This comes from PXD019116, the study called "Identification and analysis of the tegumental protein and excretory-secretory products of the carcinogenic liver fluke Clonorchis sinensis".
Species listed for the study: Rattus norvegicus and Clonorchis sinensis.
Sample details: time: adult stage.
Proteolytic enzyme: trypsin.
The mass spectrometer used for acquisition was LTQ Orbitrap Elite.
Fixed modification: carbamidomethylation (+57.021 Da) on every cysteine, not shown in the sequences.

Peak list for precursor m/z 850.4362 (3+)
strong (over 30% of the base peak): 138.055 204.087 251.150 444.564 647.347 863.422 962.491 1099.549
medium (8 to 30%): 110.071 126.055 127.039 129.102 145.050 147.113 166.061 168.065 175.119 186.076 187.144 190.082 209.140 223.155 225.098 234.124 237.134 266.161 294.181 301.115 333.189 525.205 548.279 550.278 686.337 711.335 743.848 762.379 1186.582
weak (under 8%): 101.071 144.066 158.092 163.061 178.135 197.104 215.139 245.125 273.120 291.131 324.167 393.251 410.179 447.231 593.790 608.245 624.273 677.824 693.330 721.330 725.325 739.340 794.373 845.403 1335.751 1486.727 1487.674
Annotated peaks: none
Top hit: no confident match
Precursor neutral mass: 2548.287 Da